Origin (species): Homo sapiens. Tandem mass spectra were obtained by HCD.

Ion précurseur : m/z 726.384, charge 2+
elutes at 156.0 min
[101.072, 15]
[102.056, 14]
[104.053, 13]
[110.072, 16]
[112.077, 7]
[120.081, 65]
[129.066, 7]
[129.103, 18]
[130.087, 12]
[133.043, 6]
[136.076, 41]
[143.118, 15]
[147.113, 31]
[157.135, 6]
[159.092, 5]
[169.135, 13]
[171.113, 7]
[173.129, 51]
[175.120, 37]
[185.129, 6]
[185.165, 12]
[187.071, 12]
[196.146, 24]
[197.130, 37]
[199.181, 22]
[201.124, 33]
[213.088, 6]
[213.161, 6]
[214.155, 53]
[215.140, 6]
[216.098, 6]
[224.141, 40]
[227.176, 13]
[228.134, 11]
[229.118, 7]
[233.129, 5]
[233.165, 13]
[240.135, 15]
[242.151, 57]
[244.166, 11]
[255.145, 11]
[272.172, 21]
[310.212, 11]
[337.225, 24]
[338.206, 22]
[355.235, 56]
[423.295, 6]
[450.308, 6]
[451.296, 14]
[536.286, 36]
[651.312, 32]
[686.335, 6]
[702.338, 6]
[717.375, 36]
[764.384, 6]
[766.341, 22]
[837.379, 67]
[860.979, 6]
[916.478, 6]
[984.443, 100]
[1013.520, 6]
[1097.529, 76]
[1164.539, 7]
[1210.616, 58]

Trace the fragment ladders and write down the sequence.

The precursor's neutral mass is 1450.753 Da, given m/z 726.384 and charge 2+.

Start at 19.018 (water plus a proton) and follow the y series from the C-terminus:
y1 175.120: +156.102 = R
y2 272.172: +97.052 = P
y4 536.286: +264.114 = a gap that may be T + Y (this step gives no order)
y5 651.312: +115.026 = D
y6 766.341: +115.029 = D
y7 837.379: +71.038 = A
y8 984.443: +147.064 = F
y9 1097.529: +113.086 = L/I
y10 1210.616: +113.087 = L/I
Gap from the last y ion to MH+: 241.14 = a gap that may be L/I + Q (this step gives no order)

b ladder, read from the N-terminal end, beginning with a proton (1.007):
b2 242.151: +241.144 = a gap that may be L/I + Q (this step gives no order)
b3 355.235: +113.084 = L/I
b 916.478: +561.243 = residues not identified by this step

What the steps support is {241.144}LLFADD{264.114}PR; they leave the rest open. L stands for leucine or isoleucine, which have the same mass.

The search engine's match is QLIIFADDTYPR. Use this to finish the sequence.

The gap of 241.144 is QL, calculated 241.143.
The gap of 264.114 is TY, calculated 264.111.
Total: 1450.746 Da calculated, 1450.753 Da from the precursor.

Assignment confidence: 99%
Fragment matches: 984.443: y(8), 1097.529: y(9), 837.379: y(7), 120.081: immonium F, 1210.616: y(10), 242.151: b(2), 355.235: b(3), 214.155: a(2), 136.076: immonium Y, 224.141: b(2)-H2O, 175.120: y(1), 717.375: p-H2O²⁺, 536.286: y(4), 651.312: y(5), 337.225: b(3)-H2O, 766.341: y(6), 199.181: internal LI-CO, 338.206: b(3)-NH3, 272.172: y(2), 101.072: a(1), 451.296: b(4)-NH3, 227.176: internal LI, 187.071: internal AD, 255.145: y(2)-NH3, 450.308: b(4)-H2O, 916.478: b(8)